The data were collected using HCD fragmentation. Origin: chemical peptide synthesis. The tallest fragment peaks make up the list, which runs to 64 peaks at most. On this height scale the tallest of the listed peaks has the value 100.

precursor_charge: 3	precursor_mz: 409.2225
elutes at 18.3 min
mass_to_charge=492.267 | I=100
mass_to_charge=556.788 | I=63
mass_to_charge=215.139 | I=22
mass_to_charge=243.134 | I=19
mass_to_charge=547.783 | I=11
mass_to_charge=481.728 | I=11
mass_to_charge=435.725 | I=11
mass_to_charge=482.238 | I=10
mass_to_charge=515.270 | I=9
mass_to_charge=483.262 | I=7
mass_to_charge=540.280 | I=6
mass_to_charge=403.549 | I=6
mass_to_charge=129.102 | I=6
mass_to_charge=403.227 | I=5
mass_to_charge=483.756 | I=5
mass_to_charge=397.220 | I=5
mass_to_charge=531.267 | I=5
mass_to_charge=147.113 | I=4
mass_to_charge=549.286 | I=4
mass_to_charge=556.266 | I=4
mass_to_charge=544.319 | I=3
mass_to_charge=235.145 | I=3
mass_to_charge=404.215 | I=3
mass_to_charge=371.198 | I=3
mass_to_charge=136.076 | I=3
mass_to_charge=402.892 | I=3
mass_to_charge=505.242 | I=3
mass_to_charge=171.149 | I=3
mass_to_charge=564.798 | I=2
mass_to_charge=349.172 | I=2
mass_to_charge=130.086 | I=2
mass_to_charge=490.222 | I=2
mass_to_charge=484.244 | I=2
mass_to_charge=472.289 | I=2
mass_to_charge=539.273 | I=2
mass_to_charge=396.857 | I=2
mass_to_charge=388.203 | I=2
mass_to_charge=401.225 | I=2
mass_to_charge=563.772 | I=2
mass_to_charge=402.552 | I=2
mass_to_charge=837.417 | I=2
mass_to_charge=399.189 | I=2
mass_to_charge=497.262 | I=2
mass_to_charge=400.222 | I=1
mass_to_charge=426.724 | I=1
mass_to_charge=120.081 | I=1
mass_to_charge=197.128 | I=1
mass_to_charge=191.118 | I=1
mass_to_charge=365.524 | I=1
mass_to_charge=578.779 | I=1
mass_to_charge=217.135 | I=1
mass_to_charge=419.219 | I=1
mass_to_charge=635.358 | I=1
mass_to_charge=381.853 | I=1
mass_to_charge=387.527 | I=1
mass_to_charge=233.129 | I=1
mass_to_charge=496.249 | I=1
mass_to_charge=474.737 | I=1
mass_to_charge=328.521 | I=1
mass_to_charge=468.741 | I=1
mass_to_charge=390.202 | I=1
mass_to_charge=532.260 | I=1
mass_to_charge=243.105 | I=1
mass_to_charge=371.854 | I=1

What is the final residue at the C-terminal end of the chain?
The residue is lysine (K).

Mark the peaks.
y1-H2O 129.102 | y1-NH3 130.086 | y1 147.113 | a2 215.139 | b2 243.134 | y3 349.172 | precursor-NH3^3 403.549 | y7-H2O^2 426.724 | y7^2 435.725 | y8-H2O^2 483.262 | y8-NH3^2 483.756 | y8^2 492.267 | b9-H2O^2 531.267 | b9^2 540.280 | y9-H2O^2 547.783 | y9^2 556.788

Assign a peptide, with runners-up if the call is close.
LELERVHSDK (99%)

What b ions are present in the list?
b2 and b9.

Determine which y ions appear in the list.
y1, y3, y7, y8 and y9.

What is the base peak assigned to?
m/z 492.267, ion y8^2, the last 8 residues (LERVHSDK), charge 2+.